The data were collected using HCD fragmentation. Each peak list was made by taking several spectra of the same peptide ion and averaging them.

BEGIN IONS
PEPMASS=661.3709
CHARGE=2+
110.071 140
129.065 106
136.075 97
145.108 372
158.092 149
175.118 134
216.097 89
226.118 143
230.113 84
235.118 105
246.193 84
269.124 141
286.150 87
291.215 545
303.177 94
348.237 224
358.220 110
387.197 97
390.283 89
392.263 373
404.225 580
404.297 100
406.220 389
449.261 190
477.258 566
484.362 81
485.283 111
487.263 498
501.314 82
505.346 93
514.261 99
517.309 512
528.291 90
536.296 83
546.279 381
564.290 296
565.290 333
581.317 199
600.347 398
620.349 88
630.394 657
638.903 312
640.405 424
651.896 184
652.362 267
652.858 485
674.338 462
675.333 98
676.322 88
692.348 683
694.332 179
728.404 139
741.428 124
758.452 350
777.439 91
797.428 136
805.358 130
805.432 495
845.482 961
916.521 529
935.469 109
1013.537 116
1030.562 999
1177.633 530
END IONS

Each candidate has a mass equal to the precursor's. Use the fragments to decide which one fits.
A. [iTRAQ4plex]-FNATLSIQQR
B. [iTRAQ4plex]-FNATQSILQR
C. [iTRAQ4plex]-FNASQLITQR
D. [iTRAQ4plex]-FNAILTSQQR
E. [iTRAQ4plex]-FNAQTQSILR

Option C. Matched b and y ions per candidate: 7 for A, 7 for B, 14 for C, 7 for D and 6 for E.

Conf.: 99%
Explained peaks: 145.108 (tag ion), 158.092 (y1-NH3), 175.118 (y1), 216.097 (internal-SQ), 230.113 (internal-TQ), 286.150 (y2-NH3), 303.177 (y2), 387.197 (y3-NH3), 404.225 (y3), 406.220 (b2), 449.261 (a3), 477.258 (b3), 517.309 (y4), 536.296 (a4), 546.279 (b4-H2O), 564.290 (b4), 630.394 (y5), 652.362 (precursor-H2O++), 652.858 (precursor-NH3++), 674.338 (b5-H2O), 675.333 (b5-H2O isotope), 692.348 (b5), 741.428 (y6-NH3), 758.452 (y6), 777.439 (a6), 805.432 (b6), 845.482 (y7), 916.521 (y8), 1013.537 (y9-NH3), 1030.562 (y9)